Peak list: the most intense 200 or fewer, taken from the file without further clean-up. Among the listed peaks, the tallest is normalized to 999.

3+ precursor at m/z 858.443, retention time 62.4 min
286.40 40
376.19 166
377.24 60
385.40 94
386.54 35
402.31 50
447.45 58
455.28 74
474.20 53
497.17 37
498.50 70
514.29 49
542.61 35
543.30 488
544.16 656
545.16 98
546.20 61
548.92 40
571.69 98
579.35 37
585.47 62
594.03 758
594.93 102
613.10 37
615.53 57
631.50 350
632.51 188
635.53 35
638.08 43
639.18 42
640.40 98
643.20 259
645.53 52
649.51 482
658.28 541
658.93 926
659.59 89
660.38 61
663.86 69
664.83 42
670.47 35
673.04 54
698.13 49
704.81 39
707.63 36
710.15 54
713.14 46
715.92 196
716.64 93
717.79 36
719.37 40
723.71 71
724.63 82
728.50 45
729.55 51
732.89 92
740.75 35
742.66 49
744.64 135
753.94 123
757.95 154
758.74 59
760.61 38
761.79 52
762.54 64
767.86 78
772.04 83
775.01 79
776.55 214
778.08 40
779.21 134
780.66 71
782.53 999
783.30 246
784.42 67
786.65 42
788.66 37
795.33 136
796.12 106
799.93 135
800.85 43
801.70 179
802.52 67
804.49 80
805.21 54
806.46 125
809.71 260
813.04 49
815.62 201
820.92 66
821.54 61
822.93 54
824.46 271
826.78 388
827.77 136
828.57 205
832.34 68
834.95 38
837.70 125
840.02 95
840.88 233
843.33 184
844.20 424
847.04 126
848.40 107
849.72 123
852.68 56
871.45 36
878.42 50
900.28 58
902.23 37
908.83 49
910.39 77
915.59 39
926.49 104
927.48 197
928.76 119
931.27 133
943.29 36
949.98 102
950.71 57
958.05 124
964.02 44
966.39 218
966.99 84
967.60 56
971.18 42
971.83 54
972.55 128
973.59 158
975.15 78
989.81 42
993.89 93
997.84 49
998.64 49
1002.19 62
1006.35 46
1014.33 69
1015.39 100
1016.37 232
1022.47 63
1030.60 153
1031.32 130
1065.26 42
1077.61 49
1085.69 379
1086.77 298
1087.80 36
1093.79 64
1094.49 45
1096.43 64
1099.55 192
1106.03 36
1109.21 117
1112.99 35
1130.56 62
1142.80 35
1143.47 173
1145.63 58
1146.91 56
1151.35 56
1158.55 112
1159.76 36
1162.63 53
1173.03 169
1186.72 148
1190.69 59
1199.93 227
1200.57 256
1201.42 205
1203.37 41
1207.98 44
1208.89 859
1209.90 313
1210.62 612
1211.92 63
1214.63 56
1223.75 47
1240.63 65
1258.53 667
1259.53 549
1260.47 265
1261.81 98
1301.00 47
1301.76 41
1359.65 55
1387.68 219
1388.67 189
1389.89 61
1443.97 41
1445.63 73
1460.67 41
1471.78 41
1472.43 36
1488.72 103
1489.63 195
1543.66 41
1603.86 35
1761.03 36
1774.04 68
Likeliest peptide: [Acetyl]-ADREENVASEDETPK[TMT6plex]SPAK[TMT6plex]
Confidence: very strong, 99%
Modifications: acetylation on the N-terminus, a TMT 6/10/11-plex tag on K15 and a TMT 6/10/11-plex tag on K19; Theoretical neutral mass: 2572.3022 Da; Matched intensity: 34%; Backbone bonds with an ion: 13 of 18; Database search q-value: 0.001; Protein: Histone H1/5 (PAPYR_8707, A0ABQ8UA44); Protein positions: 2-20; Protein's organism: Paratrimastix pyriformis; Order not shown by the fragments: A1-D2, R3-E4, N6-A8, P14-K15
Identified fragments:
m/z 376.19: y1
m/z 377.24: y1 iso1
m/z 447.45: y2
m/z 514.29: b4
m/z 543.30: y6++
m/z 544.16: y3
m/z 545.16: y3 iso1
m/z 594.03: y7++
m/z 631.50: y4
m/z 632.51: y4 iso1
m/z 643.20: b5
m/z 658.28: y8++
m/z 715.92: y9++
m/z 782.53: y17+++
m/z 927.48: b8
m/z 966.39: y14++
m/z 1014.33: b9
m/z 1015.39: b16++
m/z 1030.60: y15++
m/z 1085.69: y6
m/z 1086.77: y6 iso1
m/z 1099.55: b18++
m/z 1143.47: b10
m/z 1173.03: y17++
m/z 1186.72: y7
m/z 1258.53: b11
m/z 1259.53: b11 iso1
m/z 1387.68: b12
m/z 1388.67: b12 iso1
m/z 1488.72: b13

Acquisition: Derived from Paratrimastix pyriformis. Proteins were cut into peptides with trypsin. Fragment spectra were generated by CID and measured on Orbitrap Fusion. Fragment m/z values are accurate only to about 0.5.